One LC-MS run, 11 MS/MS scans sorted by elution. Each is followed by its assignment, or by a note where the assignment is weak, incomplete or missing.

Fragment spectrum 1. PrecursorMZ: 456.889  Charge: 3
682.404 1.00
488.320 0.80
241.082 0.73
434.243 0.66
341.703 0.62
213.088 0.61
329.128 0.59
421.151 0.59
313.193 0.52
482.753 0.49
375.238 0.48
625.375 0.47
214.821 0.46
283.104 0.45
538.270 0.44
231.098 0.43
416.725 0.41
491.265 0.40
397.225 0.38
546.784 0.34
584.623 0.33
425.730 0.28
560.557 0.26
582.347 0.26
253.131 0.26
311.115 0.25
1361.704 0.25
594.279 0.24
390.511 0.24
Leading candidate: EEENGQGHLK(+72.02)R
P(correct): 90%
Not ruled out: none
Fragment matches: 375.238 -> y2, 488.320 -> y3, 625.375 -> y4, 313.193 -> y4^2+, 682.404 -> y5, 341.703 -> y5^2+, 434.243 -> y7^2+, 491.265 -> y8^2+, 397.225 -> y6-NH3^2+, 425.730 -> y7-NH3^2+, 482.753 -> y8-NH3^2+, 546.784 -> y9-H2O^2+, 241.082 -> b2-H2O, 231.098 -> a2

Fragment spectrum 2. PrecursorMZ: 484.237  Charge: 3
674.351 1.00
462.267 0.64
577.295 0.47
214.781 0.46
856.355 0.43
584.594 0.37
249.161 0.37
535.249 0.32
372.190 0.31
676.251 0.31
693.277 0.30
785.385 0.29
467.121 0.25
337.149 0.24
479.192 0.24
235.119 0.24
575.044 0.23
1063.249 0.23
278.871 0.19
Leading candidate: KADGYNQPDSK(+72.02)R
P(correct): 40%
Not ruled out: none
Fragment matches: 462.267 -> y3, 577.295 -> y4, 674.351 -> y5, 372.190 -> b4, 535.249 -> b5, 785.385 -> y6-NH3

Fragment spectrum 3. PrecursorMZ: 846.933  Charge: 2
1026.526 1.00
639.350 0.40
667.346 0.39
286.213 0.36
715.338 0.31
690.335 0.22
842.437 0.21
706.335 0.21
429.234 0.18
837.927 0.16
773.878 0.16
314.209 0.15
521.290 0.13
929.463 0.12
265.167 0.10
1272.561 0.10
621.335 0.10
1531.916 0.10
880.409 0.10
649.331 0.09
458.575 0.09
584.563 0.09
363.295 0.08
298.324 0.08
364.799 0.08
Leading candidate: K(+72.02)IDTHPSPSHSSTVK
P(correct): 90%
Not ruled out: none
Fragment matches: 521.290 -> y5, 842.437 -> y8, 929.463 -> y9, 1026.526 -> y10, 690.335 -> y13^2+, 314.209 -> b2, 429.234 -> b3, 667.346 -> b5, 773.878 -> b14^2+, 649.331 -> b5-H2O, 715.338 -> b13-H2O^2+, 286.213 -> a2, 639.350 -> a5, 837.927 -> prec-H2O^2+

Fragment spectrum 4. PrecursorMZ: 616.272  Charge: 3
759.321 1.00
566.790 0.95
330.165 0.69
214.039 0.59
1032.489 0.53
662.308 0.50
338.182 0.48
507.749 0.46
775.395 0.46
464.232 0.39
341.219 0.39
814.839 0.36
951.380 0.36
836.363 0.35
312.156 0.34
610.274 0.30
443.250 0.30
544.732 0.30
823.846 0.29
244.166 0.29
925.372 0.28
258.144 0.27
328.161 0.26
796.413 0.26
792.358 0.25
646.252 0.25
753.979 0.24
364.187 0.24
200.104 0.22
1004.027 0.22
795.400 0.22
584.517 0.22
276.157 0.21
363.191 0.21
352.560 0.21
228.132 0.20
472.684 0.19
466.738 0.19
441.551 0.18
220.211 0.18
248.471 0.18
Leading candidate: K(+72.02)ELNSN(+0.98)HDGADETSEK
P(correct): 45%
Not ruled out: K(+72.02)ELN(+0.98)SNHDGADETSEK (prob. 40%)
Fragment matches for the leading candidate: 276.157 -> y2, 363.191 -> y3, 464.232 -> y4, 836.363 -> y8, 951.380 -> y9, 544.732 -> y10^2+, 759.321 -> y14^2+, 823.846 -> y15^2+, 330.165 -> b2, 443.250 -> b3, 258.144 -> y2-H2O, 814.839 -> y15-H2O^2+, 312.156 -> b2-H2O, 610.274 -> prec-H2O^3+

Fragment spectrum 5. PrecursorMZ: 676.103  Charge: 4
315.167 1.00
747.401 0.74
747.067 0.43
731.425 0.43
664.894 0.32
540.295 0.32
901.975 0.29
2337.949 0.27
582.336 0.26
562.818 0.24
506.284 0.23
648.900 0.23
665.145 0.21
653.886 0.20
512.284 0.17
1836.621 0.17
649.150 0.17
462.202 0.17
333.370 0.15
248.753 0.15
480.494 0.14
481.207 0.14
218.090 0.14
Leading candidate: GGK(+72.02)M(+15.99)PGGPKPGGGPGLSTPGGHPKPPHR at M+1
P(correct): 40%
Not ruled out: none
Fragment matches: 506.284 -> y4, 731.425 -> y6, 540.295 -> y10^2+, 512.284 -> y15^3+, 901.975 -> y19^2+, 747.067 -> y24^3+, 315.167 -> b3, 462.202 -> b4, 747.401 -> y24^3+ iso1

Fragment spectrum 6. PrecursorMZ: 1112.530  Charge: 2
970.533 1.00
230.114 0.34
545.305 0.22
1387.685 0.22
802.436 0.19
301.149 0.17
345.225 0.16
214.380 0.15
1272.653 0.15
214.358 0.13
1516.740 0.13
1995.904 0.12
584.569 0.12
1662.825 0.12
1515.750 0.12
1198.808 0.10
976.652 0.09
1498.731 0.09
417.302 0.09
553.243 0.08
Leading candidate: TQASSSFQDSSQPAGK(+72.02)AEGIR
P(correct): 90%
Not ruled out: none
Fragment matches: 345.225 -> y3, 545.305 -> y5, 802.436 -> y7, 970.533 -> y9, 1272.653 -> y12, 1387.685 -> y13, 1515.750 -> y14, 1662.825 -> y15, 230.114 -> b2, 301.149 -> b3, 1498.731 -> y14-NH3

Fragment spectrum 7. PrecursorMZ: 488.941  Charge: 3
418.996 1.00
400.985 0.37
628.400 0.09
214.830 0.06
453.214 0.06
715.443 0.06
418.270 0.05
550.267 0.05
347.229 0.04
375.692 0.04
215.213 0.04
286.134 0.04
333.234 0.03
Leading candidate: SPSDLHISPLAK(+72.02)K
P(correct): 40%
Not ruled out: none
Fragment matches: 347.229 -> y2, 418.270 -> y3, 628.400 -> y5, 715.443 -> y6, 375.692 -> b7^2+

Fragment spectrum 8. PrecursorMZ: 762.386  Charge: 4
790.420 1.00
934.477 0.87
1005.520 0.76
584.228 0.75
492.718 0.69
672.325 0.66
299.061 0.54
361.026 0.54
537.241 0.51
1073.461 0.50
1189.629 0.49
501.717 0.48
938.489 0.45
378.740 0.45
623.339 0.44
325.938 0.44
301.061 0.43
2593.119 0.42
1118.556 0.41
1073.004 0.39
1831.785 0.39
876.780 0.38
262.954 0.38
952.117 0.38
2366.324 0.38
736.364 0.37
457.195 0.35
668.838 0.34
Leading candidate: K(+72.02)VDEGAGDSAAVASGGAQTLALAGSPAPSGHPK
P(correct): 30%
Not ruled out: none
Fragment matches: 790.420 -> y8, 934.477 -> y10, 1005.520 -> y11, 1189.629 -> y13, 672.325 -> b6, 501.717 -> b10^2+, 1073.461 -> b11, 537.241 -> b11^2+, 457.195 -> b9-H2O^2+, 492.718 -> b10-H2O^2+

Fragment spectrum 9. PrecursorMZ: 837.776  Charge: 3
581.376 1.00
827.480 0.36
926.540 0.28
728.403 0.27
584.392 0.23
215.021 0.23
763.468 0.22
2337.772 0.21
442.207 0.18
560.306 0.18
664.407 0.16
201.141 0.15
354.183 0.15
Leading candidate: GGQQASSK(+72.02)LGPQASSQVVM(+15.99)PPLVR at M+1
P(correct): 40%
Not ruled out: none
Fragment matches: 581.376 -> y5, 728.403 -> y6, 827.480 -> y7, 926.540 -> y8, 442.207 -> b5

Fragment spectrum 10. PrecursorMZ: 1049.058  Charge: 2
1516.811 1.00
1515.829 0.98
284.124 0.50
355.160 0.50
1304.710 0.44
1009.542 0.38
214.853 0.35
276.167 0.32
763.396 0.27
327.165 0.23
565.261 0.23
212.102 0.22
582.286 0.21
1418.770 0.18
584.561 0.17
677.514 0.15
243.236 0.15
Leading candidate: LNPADAPNPVVFVATK(+72.02)DTR
P(correct): 40%
Not ruled out: none
Fragment matches: 276.167 -> y2, 763.396 -> y6, 1009.542 -> y8, 1304.710 -> y11, 1418.770 -> y12, 1515.829 -> y13, 582.286 -> b6, 565.261 -> b6-NH3, 212.102 -> int. NP, 284.124 -> int. PAD, 355.160 -> int. PADA

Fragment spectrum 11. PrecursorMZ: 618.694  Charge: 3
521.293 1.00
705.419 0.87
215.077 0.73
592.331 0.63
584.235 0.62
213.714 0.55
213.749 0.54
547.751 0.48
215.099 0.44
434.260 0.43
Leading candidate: ILDPEGLALGAVIASSK(+72.02)K
P(correct): 35%
Not ruled out: none
Fragment matches: 434.260 -> y3, 521.293 -> y4, 592.331 -> y5, 705.419 -> y6

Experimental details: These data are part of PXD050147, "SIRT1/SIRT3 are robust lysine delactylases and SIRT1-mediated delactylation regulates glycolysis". Sample: Homo sapiens. The study asks whether the sirtuins SIRT1 and SIRT3 remove lysine lactylation (Kla) and which proteins they target. Proteins from wild-type, SIRT1 knockout and SIRT3 knockout HepG2 cells were digested, and lactylated or acetylated peptides were enriched with pan-specific antibodies and quantified. Sample details: strain: HepG2; material: cells; health: hepatoblastoma; genotype: wild type; extract: lysine lactylation peptide enrichment (pan anti-Kla). Proteins were cut into peptides with trypsin. Measured on Q Exactive HF (HCD).